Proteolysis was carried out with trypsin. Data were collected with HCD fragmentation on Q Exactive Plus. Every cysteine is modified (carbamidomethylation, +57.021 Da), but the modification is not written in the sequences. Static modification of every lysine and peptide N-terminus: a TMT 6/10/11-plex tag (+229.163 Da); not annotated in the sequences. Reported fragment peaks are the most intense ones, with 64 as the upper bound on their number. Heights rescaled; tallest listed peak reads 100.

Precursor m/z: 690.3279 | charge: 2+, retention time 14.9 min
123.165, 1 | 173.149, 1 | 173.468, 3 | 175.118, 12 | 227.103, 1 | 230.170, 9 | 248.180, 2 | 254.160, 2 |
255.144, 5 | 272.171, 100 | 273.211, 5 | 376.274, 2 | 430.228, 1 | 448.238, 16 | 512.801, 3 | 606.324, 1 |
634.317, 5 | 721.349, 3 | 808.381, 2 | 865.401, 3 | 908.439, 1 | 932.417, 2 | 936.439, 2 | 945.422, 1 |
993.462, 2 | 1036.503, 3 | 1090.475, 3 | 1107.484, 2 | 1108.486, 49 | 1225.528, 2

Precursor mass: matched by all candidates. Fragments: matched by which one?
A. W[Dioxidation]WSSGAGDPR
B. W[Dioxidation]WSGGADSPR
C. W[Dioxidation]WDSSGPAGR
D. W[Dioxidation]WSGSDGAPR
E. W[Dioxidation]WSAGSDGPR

A. How many b and y ions match? 11 for A, 7 for B, 4 for C, 8 for D and 8 for E.

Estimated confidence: 90%
Peak labels: 175.118 [y1+]; 230.170 [cleaved tag]; 254.160 [y2-H2O+]; 255.144 [y2-NH3+]; 272.171 [y2+]; 448.238 [b1+]; 606.324 [a2+]; 634.317 [b2+]; 721.349 [b3+]; 808.381 [b4+]; 865.401 [b5+]; 908.439 [a6+]; 932.417 [y9+]; 936.439 [b6+]; 993.462 [b7+]; 1090.475 [b8-H2O+]; 1108.486 [b8+]